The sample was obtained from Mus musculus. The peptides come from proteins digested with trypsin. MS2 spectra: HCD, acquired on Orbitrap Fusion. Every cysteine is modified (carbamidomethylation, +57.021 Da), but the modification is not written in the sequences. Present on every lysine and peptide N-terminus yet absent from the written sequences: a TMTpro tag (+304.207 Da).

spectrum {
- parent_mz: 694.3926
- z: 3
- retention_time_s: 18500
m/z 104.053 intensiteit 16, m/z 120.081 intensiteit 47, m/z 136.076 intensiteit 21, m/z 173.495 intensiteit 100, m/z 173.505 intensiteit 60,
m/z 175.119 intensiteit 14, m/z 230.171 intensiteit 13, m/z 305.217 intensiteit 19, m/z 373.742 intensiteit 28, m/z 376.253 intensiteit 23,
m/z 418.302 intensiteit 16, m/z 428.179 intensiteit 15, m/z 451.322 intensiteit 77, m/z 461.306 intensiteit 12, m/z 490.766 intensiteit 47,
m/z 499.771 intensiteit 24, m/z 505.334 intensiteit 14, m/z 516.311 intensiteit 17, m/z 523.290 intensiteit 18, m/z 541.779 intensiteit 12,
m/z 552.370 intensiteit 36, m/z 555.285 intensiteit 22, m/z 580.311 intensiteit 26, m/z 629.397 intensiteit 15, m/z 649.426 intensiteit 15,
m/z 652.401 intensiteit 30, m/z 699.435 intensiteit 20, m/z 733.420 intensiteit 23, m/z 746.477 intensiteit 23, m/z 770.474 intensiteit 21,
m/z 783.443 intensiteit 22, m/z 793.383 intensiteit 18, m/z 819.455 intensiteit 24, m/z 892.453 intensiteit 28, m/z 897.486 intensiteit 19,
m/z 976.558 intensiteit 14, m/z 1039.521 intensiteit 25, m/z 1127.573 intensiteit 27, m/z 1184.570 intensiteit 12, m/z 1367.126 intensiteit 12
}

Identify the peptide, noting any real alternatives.
LSFMNTELAAFTK (near certain)

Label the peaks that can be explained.
ion	m/z
Imm-M	104.05
Imm-F	120.08
intact tag	305.22
b1	418.30
y1	451.32
b2	505.33
y2	552.37
b3	652.40
y3	699.44
y4	770.47
b4	783.44
b5	897.49
b7	1127.57

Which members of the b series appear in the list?
b1, b2, b3, b4, b5 and b7.